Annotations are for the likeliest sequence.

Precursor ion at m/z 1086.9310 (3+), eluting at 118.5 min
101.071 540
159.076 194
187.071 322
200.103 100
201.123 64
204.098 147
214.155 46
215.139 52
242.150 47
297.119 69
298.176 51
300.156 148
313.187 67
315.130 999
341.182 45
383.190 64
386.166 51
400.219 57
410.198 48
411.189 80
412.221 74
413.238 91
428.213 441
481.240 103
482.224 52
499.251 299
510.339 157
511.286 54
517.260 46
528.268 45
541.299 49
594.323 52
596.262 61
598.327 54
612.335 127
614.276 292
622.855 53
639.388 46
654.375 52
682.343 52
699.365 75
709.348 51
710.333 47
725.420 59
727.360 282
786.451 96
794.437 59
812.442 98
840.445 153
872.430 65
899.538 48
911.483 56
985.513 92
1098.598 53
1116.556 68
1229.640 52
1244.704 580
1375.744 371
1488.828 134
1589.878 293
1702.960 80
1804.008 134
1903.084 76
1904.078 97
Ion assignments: 510.339 y4, 639.388 y5 +E, 786.451 y6 +F, 899.538 y7 +I, 1244.704 y10 +PTF, 622.855 y10^2, 1375.744 y11 +M, 1488.828 y12 +I, 1589.878 y13 +T, 1702.960 y14 +I, 1804.008 y15 +T, 1903.084 y16 +V, 187.071 b2 +DA, 315.130 b3 +Q, 428.213 b4 +I, 499.251 b5 +A, 614.276 b6 +D, 727.360 b7 +I, 840.445 b8 +L, 297.119 b3-H2O, 411.189 b4-NH3, 481.240 b5-H2O, 482.224 b5-NH3, 596.262 b6-H2O, 709.348 b7-H2O, 710.333 b7-NH3, 159.076 a2, 400.219 a4, 699.365 a7, 200.103 internal-AQ, 201.123 internal-LS, 214.155 internal-QI-CO, 215.139 internal-TI, 242.150 internal-QI, 300.156 internal-IAD, 313.187 internal-AQI, 413.238 internal-IADI, 101.071 imm Q, 1904.078 y16+i
Shortlist: {"DAQIADILSTAGTVVTITIMPTFIFEHIIK": "almost certain, 99%"}
Bonds covered: 18 of 29 | Source protein: Syntenin-1 (Sdcbp, O08992) | Residues: 252-281 | Measured neutral mass: 3257.771 Da

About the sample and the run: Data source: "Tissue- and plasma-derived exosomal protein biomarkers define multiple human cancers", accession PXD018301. Species listed for the study: Homo sapiens and Mus musculus. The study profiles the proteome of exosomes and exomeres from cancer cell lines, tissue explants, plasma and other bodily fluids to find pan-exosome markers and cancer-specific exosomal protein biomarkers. Recorded for this sample: strain: AsPC-1 (pancreatic cancer cell line); material: exosomes from cell culture supernatant; extract: sequential ultracentrifugation, tryptic digest. Proteins were proteolysed with trypsin. Ion dissociation was performed by HCD.